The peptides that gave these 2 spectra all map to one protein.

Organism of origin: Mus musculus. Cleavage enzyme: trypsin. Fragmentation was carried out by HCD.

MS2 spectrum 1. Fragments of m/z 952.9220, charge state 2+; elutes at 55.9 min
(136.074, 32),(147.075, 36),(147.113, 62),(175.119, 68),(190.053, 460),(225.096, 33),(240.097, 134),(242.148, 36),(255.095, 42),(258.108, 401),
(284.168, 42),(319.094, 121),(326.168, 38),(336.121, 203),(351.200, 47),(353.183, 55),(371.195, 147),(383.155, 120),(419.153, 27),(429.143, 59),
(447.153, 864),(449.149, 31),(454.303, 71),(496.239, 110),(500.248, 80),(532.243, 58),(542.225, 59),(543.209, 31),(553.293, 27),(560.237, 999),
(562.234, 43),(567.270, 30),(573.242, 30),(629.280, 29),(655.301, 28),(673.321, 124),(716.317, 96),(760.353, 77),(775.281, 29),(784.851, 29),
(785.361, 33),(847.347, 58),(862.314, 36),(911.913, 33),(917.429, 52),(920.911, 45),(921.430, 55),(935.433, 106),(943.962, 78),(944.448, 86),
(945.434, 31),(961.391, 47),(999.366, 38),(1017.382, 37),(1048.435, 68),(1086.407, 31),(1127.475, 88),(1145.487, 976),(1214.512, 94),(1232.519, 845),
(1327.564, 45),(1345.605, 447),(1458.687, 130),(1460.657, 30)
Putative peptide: (ac)-M(ox)EQLLSPSNMSEESHK
Estimated probability: 99%
Interpreted peaks:
b4 560.237
y10 1145.487
b3 447.153
y11 1232.519
b1 190.053
y12 1345.605
EQ internal 258.108
EQ-H2O internal 240.097
y13 1458.687
b5 673.321
b2 319.094
b3-CH4SO 383.155
b4-CH4SO 496.239
y6 716.317
y11-H2O 1214.512
y10-H2O 1127.475
b8 944.448
y4 500.248
b6 760.353
y9 1048.435
y1 147.113
b4-H2O 542.225
b3-H2O 429.143
a4 532.243
b2-CH4SO 255.095
y2 284.168
QL internal 242.148
SH internal 225.096
y14-NH3++ 785.361
b4-NH3 543.209
y10++ 573.242
a3 419.153

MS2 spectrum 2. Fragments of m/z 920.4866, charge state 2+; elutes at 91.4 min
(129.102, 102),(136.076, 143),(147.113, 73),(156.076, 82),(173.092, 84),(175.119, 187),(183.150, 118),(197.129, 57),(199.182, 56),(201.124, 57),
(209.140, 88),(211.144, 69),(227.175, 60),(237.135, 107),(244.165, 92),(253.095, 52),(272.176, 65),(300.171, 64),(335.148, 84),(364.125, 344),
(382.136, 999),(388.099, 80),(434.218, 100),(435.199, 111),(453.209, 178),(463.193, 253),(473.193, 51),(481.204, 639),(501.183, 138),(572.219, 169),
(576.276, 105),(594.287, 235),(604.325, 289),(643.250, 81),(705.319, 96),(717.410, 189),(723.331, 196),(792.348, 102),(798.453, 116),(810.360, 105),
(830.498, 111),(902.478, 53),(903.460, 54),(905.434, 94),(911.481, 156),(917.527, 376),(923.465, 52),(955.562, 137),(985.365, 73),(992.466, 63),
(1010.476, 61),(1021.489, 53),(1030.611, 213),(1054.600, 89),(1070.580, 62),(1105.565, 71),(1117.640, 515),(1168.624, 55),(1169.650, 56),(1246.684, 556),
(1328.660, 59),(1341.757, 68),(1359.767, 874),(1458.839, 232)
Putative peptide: EDHVLESLSLLGLVC(cam)R
Estimated probability: 99%
Interpreted peaks:
b3 382.136
y12 1359.767
b4 481.204
y11 1246.684
y10 1117.640
y8 917.527
b3-H2O 364.125
y5 604.325
b4-H2O 463.193
b5 594.287
y13 1458.839
y9 1030.611
b6 723.331
y6 717.410
y1 175.119
a4 453.209
parent-H2O++ 911.481
y14++ 798.453
y7 830.498
HV internal 237.135
b5-H2O 576.276
b7 810.360
b7-H2O 792.348
y3 434.218
b6-H2O 705.319
b8-H2O 905.434
HV-CO internal 209.140
y2 335.148
b10-H2O 1105.565
y12-H2O 1341.757
b9-H2O 992.466
b9 1010.476
LL internal 227.175
SL internal 201.124
LL-CO internal 199.182
DH internal 253.095

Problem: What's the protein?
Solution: Interferon induced protein with tetratricopeptide repeats 1B like 2 (Ifit1bl2, Q3U687).

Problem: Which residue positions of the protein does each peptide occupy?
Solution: MEQLLSPSNMSEESHK (1-16), EDHVLESLSLLGLVCR (425-440).

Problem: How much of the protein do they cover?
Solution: Covered: 32 of 466 residues = 7%.